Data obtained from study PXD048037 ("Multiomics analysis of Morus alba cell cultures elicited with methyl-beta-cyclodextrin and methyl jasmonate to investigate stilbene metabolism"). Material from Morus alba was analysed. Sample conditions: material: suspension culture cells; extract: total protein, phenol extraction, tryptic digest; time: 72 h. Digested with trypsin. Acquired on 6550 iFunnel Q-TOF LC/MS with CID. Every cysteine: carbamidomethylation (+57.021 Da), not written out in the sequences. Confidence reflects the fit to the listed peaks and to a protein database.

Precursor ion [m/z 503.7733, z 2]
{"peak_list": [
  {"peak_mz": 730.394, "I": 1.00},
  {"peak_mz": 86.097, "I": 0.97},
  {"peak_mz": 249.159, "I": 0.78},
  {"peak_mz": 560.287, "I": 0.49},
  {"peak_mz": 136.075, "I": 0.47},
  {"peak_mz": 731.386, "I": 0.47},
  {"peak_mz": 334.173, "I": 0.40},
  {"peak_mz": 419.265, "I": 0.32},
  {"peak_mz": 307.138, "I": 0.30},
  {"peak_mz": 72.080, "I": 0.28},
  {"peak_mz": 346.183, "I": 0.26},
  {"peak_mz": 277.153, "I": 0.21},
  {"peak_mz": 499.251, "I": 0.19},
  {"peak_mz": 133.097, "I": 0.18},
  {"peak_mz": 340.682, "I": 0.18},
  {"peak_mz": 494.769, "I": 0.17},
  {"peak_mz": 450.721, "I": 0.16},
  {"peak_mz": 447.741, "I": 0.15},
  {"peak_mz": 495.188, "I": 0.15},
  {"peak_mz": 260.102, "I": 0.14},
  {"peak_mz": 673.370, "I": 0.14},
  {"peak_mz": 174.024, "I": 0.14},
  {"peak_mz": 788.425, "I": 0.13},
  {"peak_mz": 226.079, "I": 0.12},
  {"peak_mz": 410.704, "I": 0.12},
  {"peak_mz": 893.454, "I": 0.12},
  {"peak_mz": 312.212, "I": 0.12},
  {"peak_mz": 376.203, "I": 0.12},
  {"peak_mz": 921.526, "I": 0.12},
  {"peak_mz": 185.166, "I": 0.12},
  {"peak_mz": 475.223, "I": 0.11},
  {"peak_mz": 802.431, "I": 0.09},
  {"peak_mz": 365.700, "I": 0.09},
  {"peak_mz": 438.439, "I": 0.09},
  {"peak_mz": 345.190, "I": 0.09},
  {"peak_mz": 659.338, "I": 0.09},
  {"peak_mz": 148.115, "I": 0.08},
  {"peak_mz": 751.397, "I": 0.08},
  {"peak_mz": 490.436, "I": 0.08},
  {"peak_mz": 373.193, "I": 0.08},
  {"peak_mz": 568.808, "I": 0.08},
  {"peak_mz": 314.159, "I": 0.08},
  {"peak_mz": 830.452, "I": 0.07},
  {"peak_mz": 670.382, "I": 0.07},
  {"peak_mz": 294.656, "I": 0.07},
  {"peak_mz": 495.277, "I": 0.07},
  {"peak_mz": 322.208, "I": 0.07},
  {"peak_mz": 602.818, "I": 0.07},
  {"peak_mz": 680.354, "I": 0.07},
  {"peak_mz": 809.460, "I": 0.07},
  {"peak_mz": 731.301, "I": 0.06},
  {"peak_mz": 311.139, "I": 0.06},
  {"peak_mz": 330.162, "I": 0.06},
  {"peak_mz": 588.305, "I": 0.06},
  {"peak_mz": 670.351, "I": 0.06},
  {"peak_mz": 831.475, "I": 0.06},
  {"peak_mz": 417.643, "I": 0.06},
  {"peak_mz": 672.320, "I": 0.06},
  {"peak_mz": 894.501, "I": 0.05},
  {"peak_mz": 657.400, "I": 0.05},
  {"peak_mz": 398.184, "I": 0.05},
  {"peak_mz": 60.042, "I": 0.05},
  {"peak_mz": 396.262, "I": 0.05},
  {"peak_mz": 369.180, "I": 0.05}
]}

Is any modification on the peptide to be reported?
No modifications to list.

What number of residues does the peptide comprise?
Its length is 9 residues.

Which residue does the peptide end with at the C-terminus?
Lysine, K.

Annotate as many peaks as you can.
y2 (307.138), y5 (560.287), y6 (673.370), y7 (730.394), y7^2+ (365.700), y8 (893.454), b2 (277.153), b3 (334.173), a2 (249.159), precursor-18^2+ (494.769), imm(V) (72.080), imm(L/I) (86.097), imm(Y) (136.075)

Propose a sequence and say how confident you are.
1) LYGLGPVCK	confident

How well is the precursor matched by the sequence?
+0.3 ppm, based on a calculated m/z of 503.7731.